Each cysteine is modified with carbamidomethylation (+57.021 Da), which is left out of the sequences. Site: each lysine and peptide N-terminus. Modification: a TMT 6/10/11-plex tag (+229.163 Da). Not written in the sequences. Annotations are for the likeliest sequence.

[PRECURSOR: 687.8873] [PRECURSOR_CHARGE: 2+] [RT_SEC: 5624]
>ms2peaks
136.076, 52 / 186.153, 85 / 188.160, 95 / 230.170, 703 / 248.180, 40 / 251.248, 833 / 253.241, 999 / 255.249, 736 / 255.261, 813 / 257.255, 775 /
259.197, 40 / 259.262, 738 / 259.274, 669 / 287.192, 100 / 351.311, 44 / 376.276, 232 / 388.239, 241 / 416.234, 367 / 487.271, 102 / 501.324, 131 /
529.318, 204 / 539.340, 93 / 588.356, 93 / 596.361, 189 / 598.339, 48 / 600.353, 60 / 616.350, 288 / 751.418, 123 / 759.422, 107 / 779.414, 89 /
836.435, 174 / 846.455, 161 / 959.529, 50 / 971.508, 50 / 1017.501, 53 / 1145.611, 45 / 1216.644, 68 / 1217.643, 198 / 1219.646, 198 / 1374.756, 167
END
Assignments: 376.276 -> y1 +K, 539.340 -> y2 +Y, 596.361 -> y3 +G, 759.422 -> y4 +Y, 846.455 -> y5 +S, 287.192 -> b1 +G, 416.234 -> b2 +E, 529.318 -> b3 +L, 616.350 -> b4 +S, 779.414 -> b5 +Y, 836.435 -> b6 +G, 598.339 -> b4-H2O, 259.197 -> a1, 388.239 -> a2, 501.324 -> a3, 588.356 -> a4, 751.418 -> a5, 136.076 -> imm(Y), 230.170 -> cleaved tag
Proposed peptide: GELSYGYK
Probability: 0.99
Competing matches: none close
PTMs: only the fixed ones | Chemical formula: C58[13C]8H101N11[15N]2O18 | Monoisotopic mass: 1373.7597 Da | Intensity explained: 34% | Bond coverage: 7 of 7 | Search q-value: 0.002 | Neutral mass: 1373.760 Da | Specificity: one end was not made by the enzyme | Residues the ladder does not order: none

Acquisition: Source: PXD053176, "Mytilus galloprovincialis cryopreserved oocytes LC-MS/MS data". The sample under study is from Mytilus galloprovincialis. Protease for the digest: trypsin. The instrument was LTQ Orbitrap Elite.